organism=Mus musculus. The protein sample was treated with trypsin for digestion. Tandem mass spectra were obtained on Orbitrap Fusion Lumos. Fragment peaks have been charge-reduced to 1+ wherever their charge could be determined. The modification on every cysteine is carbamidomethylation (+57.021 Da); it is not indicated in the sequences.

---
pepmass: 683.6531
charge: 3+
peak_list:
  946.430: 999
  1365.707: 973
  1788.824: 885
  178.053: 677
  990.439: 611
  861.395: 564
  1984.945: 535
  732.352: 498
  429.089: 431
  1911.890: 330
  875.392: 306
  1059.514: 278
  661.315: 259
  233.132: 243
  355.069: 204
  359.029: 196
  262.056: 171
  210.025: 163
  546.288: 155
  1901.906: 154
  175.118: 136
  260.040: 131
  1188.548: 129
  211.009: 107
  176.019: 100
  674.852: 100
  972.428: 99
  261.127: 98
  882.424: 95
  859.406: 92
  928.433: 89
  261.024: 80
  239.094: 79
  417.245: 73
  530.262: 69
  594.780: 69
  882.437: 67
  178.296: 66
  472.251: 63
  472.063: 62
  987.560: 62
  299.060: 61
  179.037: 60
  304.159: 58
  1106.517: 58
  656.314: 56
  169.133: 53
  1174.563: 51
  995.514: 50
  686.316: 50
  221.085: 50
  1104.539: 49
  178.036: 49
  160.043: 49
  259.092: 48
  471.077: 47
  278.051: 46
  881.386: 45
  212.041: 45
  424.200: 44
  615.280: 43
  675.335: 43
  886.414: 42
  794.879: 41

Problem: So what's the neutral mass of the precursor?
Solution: 2047.937 Da, found by subtracting 1.00728 from the m/z and multiplying the difference by 3.

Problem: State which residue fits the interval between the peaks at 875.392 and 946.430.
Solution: The match is alanine (A): gap 71.038, residue mass 71.037.

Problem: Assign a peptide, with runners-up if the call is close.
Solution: M(ox)LAEREEALEEADELER
Conf.: 0.99

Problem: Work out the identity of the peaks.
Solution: y1+ +R at 175.118, y2+ +E at 304.159, y3+ +L at 417.245, y4+ +E at 546.288, y5+ +D at 661.315, y6+ +A at 732.352, y7+ +E at 861.395, y8+ +E at 990.439, y10+ +AL at 1174.563, y13++ +REE at 794.879, y14++ +E at 859.406, y15+ +A at 1788.824, y16+ +L at 1901.906, b2+ +M(ox)L at 261.127, b7+ at 875.392, b8+ +A at 946.430, b9+ +L at 1059.514, b9++ at 530.262, b10+ +E at 1188.548, b10++ at 594.780, y8-H2O+ at 972.428, b8-CH4SO+ at 882.437, b9-CH4SO+ at 995.514, a2+ at 233.132, int(EE) at 259.092

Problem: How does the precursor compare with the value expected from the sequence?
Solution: The calculated m/z comes out at 683.6529, for an error of +0.3 ppm.

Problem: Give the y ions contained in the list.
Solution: y1, y2, y3, y4, y5, y6, y7, y8, y10, y13, y14, y15 and y16.

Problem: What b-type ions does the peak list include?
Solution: b2, b7, b8, b9 and b10.